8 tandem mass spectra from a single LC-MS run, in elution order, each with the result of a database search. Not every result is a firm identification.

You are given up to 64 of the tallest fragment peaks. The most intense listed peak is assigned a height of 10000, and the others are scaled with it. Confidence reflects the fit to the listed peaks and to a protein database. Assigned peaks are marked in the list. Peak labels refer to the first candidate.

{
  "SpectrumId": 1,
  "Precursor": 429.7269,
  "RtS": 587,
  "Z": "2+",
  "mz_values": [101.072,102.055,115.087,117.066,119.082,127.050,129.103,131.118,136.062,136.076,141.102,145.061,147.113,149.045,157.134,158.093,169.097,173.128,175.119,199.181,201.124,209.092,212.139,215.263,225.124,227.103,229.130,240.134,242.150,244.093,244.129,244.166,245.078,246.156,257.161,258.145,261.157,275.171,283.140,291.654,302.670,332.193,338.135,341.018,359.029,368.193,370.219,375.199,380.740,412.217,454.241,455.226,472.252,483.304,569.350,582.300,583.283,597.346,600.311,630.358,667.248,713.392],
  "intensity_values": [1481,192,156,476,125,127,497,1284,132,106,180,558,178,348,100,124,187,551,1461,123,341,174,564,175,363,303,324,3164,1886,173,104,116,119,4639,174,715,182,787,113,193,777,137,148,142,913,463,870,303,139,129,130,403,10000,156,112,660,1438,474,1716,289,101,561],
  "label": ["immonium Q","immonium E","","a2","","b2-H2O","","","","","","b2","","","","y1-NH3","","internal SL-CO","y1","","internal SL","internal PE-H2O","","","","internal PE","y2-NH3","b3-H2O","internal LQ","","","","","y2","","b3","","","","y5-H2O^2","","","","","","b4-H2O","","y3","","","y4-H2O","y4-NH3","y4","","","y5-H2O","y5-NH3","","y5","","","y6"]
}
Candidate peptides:
* GSLQPEAR picked at isotope +1 (prob. 0.90)
Monoisotopic mass: 856.4403 Da

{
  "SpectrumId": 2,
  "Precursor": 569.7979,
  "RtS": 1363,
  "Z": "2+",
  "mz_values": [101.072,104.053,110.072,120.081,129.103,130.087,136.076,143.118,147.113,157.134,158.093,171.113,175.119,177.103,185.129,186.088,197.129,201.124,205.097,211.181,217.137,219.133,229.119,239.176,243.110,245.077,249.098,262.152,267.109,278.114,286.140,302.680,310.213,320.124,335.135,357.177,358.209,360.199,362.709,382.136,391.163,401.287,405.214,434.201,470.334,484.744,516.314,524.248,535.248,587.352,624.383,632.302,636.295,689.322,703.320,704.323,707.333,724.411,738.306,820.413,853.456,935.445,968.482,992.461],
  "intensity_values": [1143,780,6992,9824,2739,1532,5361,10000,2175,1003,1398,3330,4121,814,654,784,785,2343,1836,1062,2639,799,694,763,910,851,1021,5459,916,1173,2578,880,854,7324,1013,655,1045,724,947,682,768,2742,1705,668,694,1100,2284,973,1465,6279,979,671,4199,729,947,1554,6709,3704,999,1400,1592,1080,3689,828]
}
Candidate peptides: unassigned

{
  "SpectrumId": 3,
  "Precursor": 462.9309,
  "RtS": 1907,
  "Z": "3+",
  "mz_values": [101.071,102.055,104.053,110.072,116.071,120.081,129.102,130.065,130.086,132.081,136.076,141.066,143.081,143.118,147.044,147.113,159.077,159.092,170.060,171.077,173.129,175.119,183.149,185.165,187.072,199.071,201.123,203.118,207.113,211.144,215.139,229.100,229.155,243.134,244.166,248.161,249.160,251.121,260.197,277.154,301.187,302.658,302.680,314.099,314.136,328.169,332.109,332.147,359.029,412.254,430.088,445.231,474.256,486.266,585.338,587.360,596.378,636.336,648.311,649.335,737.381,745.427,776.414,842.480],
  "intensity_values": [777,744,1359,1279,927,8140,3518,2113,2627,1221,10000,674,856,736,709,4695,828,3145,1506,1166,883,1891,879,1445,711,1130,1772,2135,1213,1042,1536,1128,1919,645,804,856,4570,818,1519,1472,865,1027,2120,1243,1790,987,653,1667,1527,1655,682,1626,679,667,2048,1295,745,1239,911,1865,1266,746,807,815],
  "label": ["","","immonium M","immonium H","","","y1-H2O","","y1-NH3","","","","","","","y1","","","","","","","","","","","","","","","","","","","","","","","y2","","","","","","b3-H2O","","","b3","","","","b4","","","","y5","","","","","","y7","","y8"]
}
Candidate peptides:
* GHHIVPSAPMVIK picked at isotope +1 (prob. 0.99)
Monoisotopic mass: 1384.7649 Da

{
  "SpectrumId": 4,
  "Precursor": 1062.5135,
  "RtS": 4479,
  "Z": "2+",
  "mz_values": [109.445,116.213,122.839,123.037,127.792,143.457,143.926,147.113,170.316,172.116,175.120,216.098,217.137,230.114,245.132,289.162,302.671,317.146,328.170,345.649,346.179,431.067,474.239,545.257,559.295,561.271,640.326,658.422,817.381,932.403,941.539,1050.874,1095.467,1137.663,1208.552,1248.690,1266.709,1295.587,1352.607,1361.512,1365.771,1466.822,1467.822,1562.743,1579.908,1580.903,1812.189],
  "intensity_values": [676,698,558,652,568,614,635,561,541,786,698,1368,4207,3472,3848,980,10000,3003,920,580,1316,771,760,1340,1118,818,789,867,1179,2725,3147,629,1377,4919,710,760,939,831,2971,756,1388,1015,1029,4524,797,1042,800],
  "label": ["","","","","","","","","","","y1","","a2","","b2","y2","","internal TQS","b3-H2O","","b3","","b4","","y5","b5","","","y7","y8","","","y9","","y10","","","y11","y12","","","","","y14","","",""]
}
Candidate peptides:
* MLTQSPIGSLYDEEGNVNR picked at isotope +1 (prob. 0.99)
Monoisotopic mass: 2122.0001 Da

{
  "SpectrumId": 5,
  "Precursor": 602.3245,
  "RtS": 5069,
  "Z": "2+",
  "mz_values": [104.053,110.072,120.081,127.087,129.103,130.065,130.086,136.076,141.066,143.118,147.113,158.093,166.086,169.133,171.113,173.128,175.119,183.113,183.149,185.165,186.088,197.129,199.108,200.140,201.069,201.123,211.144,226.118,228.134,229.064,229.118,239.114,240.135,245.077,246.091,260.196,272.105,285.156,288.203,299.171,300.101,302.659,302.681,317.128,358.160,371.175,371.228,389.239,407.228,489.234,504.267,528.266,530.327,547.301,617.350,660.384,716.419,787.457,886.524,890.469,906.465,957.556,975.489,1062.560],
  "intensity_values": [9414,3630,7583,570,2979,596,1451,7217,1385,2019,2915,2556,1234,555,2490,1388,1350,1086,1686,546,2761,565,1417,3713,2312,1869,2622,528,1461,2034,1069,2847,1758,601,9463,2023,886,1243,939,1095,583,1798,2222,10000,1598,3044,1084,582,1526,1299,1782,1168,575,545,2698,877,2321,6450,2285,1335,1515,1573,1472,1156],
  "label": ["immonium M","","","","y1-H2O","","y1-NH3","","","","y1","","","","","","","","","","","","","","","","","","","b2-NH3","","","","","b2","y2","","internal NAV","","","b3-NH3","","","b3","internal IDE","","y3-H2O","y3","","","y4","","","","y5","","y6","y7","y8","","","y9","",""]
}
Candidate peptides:
* MNAVAVIDELK picked at isotope +1 (prob. 0.90)
Monoisotopic mass: 1201.6377 Da

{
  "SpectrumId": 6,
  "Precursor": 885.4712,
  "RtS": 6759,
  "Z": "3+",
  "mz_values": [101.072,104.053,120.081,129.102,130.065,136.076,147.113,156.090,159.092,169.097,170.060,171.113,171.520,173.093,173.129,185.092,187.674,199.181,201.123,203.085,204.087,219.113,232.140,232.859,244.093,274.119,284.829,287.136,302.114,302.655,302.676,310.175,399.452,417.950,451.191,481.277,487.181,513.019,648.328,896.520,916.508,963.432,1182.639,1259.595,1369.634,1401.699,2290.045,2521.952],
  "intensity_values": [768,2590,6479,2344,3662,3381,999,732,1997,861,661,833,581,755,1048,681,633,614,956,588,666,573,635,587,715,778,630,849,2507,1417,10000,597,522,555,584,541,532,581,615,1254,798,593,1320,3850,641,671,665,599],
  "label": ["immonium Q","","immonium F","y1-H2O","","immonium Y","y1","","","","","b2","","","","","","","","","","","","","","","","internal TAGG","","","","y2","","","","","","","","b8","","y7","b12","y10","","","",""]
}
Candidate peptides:
* LGREDILVTAGGVIPAQDYDFLYK picked at isotope +1 (prob. 0.90)
Monoisotopic mass: 2652.3799 Da

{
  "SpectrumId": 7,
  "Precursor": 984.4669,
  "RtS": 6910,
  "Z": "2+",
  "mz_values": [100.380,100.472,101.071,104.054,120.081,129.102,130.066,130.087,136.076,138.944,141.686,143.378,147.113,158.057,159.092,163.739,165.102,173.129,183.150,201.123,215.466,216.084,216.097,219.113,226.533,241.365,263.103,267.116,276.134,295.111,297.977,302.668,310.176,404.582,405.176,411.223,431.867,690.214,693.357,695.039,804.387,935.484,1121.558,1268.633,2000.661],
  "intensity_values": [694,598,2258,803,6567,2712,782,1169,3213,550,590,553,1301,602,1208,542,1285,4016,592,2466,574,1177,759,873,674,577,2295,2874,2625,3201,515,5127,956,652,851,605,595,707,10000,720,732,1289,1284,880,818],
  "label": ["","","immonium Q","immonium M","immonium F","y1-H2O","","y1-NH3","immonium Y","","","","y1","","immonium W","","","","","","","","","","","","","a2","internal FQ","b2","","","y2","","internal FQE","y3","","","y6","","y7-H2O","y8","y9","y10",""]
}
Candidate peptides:
* YMFQEFWLEPGQTYK picked at isotope +1 (prob. 0.98)
Monoisotopic mass: 1965.8971 Da

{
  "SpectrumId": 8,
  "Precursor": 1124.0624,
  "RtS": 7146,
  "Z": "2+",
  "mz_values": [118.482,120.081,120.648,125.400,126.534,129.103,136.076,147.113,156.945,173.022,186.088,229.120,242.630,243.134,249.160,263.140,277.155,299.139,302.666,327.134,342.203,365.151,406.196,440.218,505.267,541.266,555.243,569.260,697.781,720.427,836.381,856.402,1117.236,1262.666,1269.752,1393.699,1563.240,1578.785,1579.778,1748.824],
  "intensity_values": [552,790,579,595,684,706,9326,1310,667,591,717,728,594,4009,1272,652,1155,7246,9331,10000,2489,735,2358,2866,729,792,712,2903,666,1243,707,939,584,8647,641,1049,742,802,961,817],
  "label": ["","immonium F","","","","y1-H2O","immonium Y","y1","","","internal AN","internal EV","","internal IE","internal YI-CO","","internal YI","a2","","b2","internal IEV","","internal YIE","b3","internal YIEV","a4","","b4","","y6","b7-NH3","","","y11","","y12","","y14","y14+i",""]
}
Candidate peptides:
* YYIEVANMPTTNEALEFLK picked at isotope +1 (prob. 0.90)
Monoisotopic mass: 2245.0977 Da

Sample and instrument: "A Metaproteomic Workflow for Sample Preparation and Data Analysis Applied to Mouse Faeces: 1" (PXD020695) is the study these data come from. Conditions of this sample: organism: mouse gut metagenome; material: faeces. The proteins had been digested by trypsin. Data were collected with HCD fragmentation on Q Exactive HF.